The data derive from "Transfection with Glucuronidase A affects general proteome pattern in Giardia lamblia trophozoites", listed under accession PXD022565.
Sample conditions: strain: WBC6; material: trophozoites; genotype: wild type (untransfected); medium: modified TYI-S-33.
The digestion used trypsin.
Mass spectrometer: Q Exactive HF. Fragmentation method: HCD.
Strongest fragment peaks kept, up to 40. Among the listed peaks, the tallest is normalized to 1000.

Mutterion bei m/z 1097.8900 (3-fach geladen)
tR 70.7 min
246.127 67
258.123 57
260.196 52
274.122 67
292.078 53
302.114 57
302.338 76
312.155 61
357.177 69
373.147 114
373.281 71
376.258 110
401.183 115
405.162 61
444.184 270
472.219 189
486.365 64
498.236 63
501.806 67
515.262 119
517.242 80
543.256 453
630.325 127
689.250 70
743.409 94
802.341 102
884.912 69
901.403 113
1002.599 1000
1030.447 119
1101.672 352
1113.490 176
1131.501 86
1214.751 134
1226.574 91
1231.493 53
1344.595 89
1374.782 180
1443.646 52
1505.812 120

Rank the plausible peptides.
VDWAAPTDC(cam)SQIVETLMC(cam)IVPSNAFILLK (confidence 99%)

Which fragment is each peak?
mz,ion
246.13,int C(cam)I-CO
258.12,int WA
260.20,y2
274.12,int C(cam)I
292.08,int MC(cam)
302.11,int DW
373.28,y3
401.18,b3
405.16,int LMC(cam)
472.22,b4
486.37,y4
501.81,y9^2
515.26,a5
517.24,int PSNAF
543.26,b5
630.33,int PSNAFI
1002.60,y9
1101.67,y10
1214.75,y11
1231.49,b11
1344.60,b12
1374.78,y12
1443.65,b13
1505.81,y13